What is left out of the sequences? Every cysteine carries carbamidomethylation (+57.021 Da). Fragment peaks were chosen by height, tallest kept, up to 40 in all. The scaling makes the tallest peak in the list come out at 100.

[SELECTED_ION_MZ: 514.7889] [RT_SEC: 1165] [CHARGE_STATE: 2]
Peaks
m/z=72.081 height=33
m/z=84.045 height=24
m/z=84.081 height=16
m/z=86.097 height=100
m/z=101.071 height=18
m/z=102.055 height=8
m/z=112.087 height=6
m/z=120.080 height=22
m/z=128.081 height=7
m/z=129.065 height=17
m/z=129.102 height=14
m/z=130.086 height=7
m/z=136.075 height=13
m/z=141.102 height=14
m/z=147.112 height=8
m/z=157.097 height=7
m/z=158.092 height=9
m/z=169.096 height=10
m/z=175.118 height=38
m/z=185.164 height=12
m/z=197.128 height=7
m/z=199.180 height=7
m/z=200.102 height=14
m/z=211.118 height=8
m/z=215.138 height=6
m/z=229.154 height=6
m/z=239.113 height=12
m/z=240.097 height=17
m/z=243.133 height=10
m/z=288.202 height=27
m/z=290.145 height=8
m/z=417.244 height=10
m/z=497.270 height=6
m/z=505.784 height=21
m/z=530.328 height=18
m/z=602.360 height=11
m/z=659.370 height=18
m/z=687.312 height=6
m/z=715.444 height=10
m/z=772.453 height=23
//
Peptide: QQLEIELR (confidence 0.99)
Chemical formula: C44H77N13O15; Calculated mass: 1027.5662 Da; Precursor error: -2.9 ppm; Backbone bonds with an ion: 6 of 7; Precursor neutral mass: 1027.563 Da; Order not shown by the fragments: none
Ion assignments: 84.05 is imm(E-H2O) | 86.10 is imm(L/I) | 101.07 is a1 | 102.06 is imm(E) | 112.09 is imm(R-NH3) | 158.09 is y1-NH3 | 175.12 is y1 | 215.14 is int(LE-CO) | 239.11 is b2-H2O | 240.10 is b2-NH3 | 243.13 is int(LE) | 288.20 is y2 | 417.24 is y3 | 505.78 is p-H2O++ | 530.33 is y4 | 659.37 is y5 | 772.45 is y6

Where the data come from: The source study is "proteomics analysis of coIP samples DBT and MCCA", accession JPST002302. Species sampled: Mus musculus. Experimental condition: genotype: wild type; treatment: anti-MCCA antibody pull-down. Proteolytic enzyme: trypsin. The instrument was Q Exactive, and the fragmentation method was HCD.